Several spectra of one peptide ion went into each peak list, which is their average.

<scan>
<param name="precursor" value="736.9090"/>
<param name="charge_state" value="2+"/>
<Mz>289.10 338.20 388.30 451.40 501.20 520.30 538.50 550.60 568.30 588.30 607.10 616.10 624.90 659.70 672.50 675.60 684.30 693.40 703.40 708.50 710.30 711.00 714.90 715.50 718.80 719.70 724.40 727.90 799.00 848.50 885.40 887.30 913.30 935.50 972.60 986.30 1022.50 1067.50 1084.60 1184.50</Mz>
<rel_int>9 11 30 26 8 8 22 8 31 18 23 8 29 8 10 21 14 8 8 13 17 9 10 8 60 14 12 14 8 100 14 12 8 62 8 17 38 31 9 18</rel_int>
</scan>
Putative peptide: Q[Gln->pyro-Glu]IILSSPYSIVNR
Confidence: 0.99
Could also be: nothing close
Formula: C67H109N17O20
Monoisotopic mass: 1471.8035 Da
Explained intensity: 62%
Bond coverage: 9 of 12
Protein: Intermembrane lipid transfer protein vps1302 (vps1302, O42926)
Residues the ladder does not order: Q1-I2, P7-Y8, N12-R13
What each peak is: 289.10 y2, 338.20 b3, 388.30 y3, 451.40 b4, 501.20 y4, 520.30 b5-H2O, 538.50 b5, 568.30 y10^2+, 588.30 y5, 616.10 y11-H2O^2+, 624.90 y11^2+, 727.90 p-H2O^2+, 848.50 y7, 885.40 b8, 935.50 y8, 972.60 b9, 1022.50 y9, 1067.50 b10-H2O, 1184.50 b11

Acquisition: The sample originates from Schizosaccharomyces pombe. Ion dissociation was performed by CID. Low-resolution MS/MS; allow 0.5 m/z on fragment masses.